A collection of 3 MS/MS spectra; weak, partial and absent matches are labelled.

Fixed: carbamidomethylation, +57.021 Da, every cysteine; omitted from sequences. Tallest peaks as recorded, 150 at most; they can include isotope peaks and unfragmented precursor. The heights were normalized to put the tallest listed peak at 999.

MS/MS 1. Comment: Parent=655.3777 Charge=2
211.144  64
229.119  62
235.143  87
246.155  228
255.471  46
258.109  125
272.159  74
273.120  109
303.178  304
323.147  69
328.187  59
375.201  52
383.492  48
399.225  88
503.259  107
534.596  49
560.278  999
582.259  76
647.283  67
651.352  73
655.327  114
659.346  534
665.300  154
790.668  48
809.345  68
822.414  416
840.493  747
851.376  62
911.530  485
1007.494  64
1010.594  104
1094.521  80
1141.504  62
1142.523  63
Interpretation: ADLVAPIIVDQR
Confidence: 85%
Peaks accounted for: y2 303.18, y7 840.49, y8 911.53, y9 1010.59, b4 399.23, a3 272.16, int DLV 328.19

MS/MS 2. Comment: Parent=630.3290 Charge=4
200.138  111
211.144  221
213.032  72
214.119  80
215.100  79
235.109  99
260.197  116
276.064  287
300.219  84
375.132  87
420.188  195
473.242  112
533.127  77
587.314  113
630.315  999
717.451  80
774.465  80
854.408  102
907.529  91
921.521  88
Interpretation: CDVNISIRPVGQEEFGTKVEIK
Confidence: 60%
Peaks accounted for: y2 260.20, y6 717.45, y7 774.47, y8 921.52, b2 276.06, b3 375.13

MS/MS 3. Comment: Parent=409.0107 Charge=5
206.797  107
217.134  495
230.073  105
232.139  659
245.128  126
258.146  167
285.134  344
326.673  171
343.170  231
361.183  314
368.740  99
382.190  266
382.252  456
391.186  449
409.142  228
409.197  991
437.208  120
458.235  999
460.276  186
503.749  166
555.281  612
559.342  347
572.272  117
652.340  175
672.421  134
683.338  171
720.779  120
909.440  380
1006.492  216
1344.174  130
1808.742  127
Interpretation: no reliable match

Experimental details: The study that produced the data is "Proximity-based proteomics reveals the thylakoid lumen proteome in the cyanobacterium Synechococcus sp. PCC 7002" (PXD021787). The study covers Synechococcus sp. and Picosynechococcus sp. PCC 7002. enzyme=trypsin. The mass spectrometer used for acquisition was Q Exactive HF-X. Peaks come from MaxQuant's processed lists, in which most multiply charged fragments are given as 1+.